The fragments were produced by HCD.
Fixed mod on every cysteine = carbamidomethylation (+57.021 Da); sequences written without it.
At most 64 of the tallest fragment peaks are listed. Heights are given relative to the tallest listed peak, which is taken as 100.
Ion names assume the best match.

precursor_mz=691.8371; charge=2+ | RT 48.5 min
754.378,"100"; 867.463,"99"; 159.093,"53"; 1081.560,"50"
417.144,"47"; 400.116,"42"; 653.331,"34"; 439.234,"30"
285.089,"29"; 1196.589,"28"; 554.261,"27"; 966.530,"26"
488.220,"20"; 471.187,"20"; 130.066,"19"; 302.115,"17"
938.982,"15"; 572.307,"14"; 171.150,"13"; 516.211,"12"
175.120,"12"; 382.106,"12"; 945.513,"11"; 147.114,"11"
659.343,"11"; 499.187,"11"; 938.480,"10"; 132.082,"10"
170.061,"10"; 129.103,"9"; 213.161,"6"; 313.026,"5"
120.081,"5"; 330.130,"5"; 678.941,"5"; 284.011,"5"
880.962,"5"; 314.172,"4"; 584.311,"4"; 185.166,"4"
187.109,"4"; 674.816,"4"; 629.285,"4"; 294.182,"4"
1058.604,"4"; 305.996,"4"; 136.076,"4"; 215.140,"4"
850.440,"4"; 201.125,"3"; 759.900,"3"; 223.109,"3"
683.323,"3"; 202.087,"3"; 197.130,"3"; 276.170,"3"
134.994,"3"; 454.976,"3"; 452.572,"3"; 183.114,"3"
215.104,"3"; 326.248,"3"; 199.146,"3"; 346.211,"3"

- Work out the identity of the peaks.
  imm(Y) 136.076
imm(W) 159.093
y1 175.120
internal-TV-18 183.114
internal-VL-28 185.166
internal-DV-28 187.109
internal-LT-18 197.130
internal-TV 201.125
internal-VL 213.161
internal-DV 215.104
internal-LT 215.140
y2 276.170
b2 302.115
internal-DDV 330.130
b3 417.144
y3 439.234
a4 488.220
b4 516.211
y4 554.261
y5 653.331
parent-17^2+ 683.323
y6 754.378
y7-17 850.440
y7 867.463
y8 966.530
y9 1081.560
y10 1196.589

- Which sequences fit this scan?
  WDDVLTVDYTR
Match confidence: very high

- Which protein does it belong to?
  Protein flightless-1 homolog (FLII, Q13045), residues 838 to 848.

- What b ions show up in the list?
  b2, b3 and b4.